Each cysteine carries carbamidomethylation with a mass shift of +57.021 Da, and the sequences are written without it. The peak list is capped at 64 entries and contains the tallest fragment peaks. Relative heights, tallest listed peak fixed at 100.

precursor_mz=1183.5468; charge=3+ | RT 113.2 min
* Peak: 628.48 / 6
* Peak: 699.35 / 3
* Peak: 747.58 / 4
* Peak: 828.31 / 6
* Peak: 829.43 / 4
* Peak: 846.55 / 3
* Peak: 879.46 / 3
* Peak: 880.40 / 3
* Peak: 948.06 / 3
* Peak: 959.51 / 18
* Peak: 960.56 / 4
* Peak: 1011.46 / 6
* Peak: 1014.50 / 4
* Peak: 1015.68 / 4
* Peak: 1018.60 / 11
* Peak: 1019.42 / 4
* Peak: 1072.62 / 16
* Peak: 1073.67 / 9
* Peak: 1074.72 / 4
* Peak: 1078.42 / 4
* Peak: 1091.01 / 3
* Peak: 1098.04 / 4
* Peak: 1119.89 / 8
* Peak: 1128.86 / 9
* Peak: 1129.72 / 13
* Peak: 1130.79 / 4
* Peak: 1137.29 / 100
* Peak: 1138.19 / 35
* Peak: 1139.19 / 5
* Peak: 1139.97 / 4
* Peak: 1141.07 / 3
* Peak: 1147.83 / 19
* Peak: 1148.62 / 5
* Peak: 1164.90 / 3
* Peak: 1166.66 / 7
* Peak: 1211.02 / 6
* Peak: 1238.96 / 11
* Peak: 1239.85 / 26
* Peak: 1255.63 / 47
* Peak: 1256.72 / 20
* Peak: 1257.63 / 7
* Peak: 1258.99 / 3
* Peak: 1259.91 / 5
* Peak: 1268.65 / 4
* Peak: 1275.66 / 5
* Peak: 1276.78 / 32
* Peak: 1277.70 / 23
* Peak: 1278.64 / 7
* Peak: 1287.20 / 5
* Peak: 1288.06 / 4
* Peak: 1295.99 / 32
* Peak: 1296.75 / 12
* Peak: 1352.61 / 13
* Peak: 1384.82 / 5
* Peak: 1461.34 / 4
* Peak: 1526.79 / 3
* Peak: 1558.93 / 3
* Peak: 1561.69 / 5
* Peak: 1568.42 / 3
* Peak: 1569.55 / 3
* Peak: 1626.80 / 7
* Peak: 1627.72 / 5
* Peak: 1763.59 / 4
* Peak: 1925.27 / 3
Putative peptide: YK[Label:13C(6)15N(2)]DQGFVILGFPCNQFGGQEPGSGEEAAQNCK[Label:13C(6)15N(2)]
ID confidence: near certain
PTMs: a heavy SILAC label on K2 and a heavy SILAC label on K32
Elemental formula: C141[13C]12H226N38[15N]4O51S2
Theoretical neutral mass: 3547.6108 Da
Share of listed intensity explained: 58%
Bonds covered: 10 of 31
Protein's organism: Staphylococcus aureus
Order not shown by the fragments: Y1-V7, P12-F16, G17-E20, P21-S23, G24-E26, A28-K32
Assigned peaks:
* 699.35 = y6
* 1014.50 = y9
* 1255.63 = y12
* 1626.80 = y16
* 1137.29 = y21²⁺
* 1238.96 = y23²⁺
* 1295.99 = y24²⁺
* 846.55 = b7
* 959.51 = b8
* 1072.62 = b9
* 1129.72 = b10
* 1276.78 = b11
* 1147.83 = b20²⁺
* 1461.34 = b27²⁺
* 1558.93 = y29-H2O²⁺
* 960.56 = b8 isotope
* 1073.67 = b9 isotope
* 1130.79 = b10 isotope
* 1256.72 = y12 isotope
* 1277.70 = b11 isotope
* 1627.72 = y16 isotope

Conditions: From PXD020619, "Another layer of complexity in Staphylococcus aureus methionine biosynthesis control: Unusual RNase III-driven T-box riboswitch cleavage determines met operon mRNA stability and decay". The analysed material came from Staphylococcus aureus subsp. aureus str. Newman. The peptides come from proteins digested with trypsin. Fragmentation technique: CID. Low-resolution MS/MS; allow 0.5 m/z on fragment masses.